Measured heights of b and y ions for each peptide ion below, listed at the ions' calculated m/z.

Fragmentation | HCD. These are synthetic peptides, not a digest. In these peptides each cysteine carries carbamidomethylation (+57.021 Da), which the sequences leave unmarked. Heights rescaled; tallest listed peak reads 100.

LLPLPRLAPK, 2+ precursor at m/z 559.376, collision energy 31
147.113  2 "y1+"
227.175  10 "b2+"
244.166  8 "y2+"
324.228  2 "b3+"
341.224  4 "y6++"
446.292  100 "y8++"
502.834  7 "y9++"
681.441  35 "y6+"
794.525  5 "y7+"
874.587  5 "b8+"
891.577  73 "y8+"

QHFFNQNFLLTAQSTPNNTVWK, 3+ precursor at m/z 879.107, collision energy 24
147.113  10 "y1+"
266.125  5 "b2+"
333.192  31 "y2+"
413.193  3 "b3+"
429.727  8 "y7++"
432.261  8 "y3+"
458.707  8 "b7++"
480.251  6 "y8++"
532.241  36 "b8++"
533.308  6 "y4+"
560.262  2 "b4+"
587.796  5 "y10++"
588.783  33 "b9++"
623.315  2 "y11++"
645.325  18 "b10++"
647.351  4 "y5+"
673.839  7 "y12++"
695.849  18 "b11++"
730.381  4 "y13++"
731.367  7 "b12++"
761.394  2 "y6+"
795.397  7 "b13++"
802.363  6 "b6+"
838.913  6 "b14++"
858.447  100 "y7+"
860.457  9 "y15++"
889.436  2 "b15++"
916.406  8 "b7+"
959.495  44 "y8+"
1046.526  65 "y9+"
1063.474  18 "b8+"
1174.585  44 "y10+"
1176.558  31 "b9+"
1245.622  25 "y11+"
1289.643  26 "b10+"
1346.670  23 "y12+"
1390.690  6 "b11+"
1459.754  9 "y13+"
1461.727  7 "b12+"
1572.838  4 "y14+"
1589.786  2 "b13+"

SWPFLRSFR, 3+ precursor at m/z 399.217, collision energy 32
175.119  10 "y1+"
274.119  8 "b2+"
322.187  2 "y2+"
339.706  4 "y5++"
409.219  4 "y3+"
413.240  13 "y6++"
461.767  100 "y7++"
554.806  1 "y8++"

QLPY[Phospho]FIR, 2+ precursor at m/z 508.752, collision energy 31
175.119  6 "y1+"
242.150  4 "b2+"
388.181  100 "y5++"
435.271  3 "y3+"
678.301  7 "y4+"
775.354  65 "y5+"
888.438  1 "y6+"

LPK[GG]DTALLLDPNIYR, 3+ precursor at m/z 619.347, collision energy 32
175.119  6 "y1+"
211.144  1 "b2+"
331.685  19 "y5++"
338.182  4 "y2+"
370.701  1 "b6++"
389.198  1 "y6++"
427.243  3 "b7++"
451.266  4 "y3+"
453.282  2 "b3+"
483.785  1 "b8++"
565.309  8 "y4+"
568.309  2 "b4+"
662.362  100 "y5+"
669.357  2 "b5+"
740.394  24 "b6+"
777.389  26 "y6+"
853.478  40 "b7+"
890.473  17 "y7+"
966.562  18 "b8+"
1003.557  4 "y8+"
1194.673  1 "b10+"

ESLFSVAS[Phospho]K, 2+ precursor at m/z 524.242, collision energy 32
147.113  64 "y1+"
217.082  35 "b2+"
314.111  14 "y2+"
330.166  15 "b3+"
385.148  13 "y3+"
484.217  18 "y4+"
571.249  100 "y5+"
718.317  63 "y6+"
831.401  15 "y7+"

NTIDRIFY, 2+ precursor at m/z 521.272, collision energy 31
182.081  26 "y1+"
216.098  20 "b2+"
329.150  14 "y2+"
598.335  12 "y4+"
600.310  16 "b5+"
713.362  79 "y5+"
826.446  100 "y6+"
860.462  10 "b7+"
927.493  8 "y7+"

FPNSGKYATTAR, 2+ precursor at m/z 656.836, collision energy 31
175.119  6 "y1+"
245.128  10 "b2+"
347.204  2 "y3+"
359.171  4 "b3+"
446.203  4 "b4+"
448.251  5 "y4+"
477.754  4 "y9++"
503.225  1 "b5+"
519.289  11 "y5+"
534.775  18 "y10++"
583.302  100 "y11++"
631.320  5 "b6+"
682.352  29 "y6+"
794.383  1 "b7+"
810.447  7 "y7+"
865.420  1 "b8+"
867.468  18 "y8+"
954.500  20 "y9+"
1068.543  27 "y10+"
1165.596  3 "y11+"

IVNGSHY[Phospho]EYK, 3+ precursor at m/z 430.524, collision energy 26
147.113  10 "y1+"
213.160  11 "b2+"
310.176  17 "y2+"
410.157  7 "y5++"
439.219  1 "y3+"
453.673  8 "y6++"
482.184  20 "y7++"
539.206  100 "y8++"
588.740  71 "y9++"
682.248  9 "y4+"
819.307  9 "y5+"
906.339  5 "y6+"
963.361  10 "y7+"
1077.404  3 "y8+"

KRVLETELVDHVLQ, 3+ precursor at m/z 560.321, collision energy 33
147.076  100 "y1+"
249.182  2 "b4++"
260.160  36 "y2+"
285.203  3 "b2+"
313.703  8 "b5++"
359.229  2 "y3+"
364.227  11 "b6++"
384.272  1 "b3+"
412.237  3 "y7++"
428.748  27 "b7++"
485.290  14 "b8++"
496.288  7 "y4+"
497.356  6 "b4+"
534.824  3 "b9++"
592.338  21 "b10++"
611.315  14 "y5+"
626.398  18 "b5+"
660.867  61 "b11++"
710.401  51 "b12++"
727.446  5 "b6+"
766.943  16 "b13++"
823.467  12 "y7+"
856.489  19 "b7+"
952.510  3 "y8+"
969.573  4 "b8+"
1068.641  2 "b9+"
1183.668  5 "b10+"

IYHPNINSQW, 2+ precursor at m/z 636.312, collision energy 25
205.097  85 "y1+"
277.155  3 "b2+"
333.156  12 "y2+"
414.214  35 "b3+"
420.188  5 "y3+"
426.722  18 "b7++"
470.238  36 "b8++"
511.266  2 "b4+"
534.267  9 "b9++"
625.309  10 "b5+"
738.393  36 "b6+"
852.436  57 "b7+"
858.410  5 "y7+"
939.468  33 "b8+"
995.469  2 "y8+"
1067.527  100 "b9+"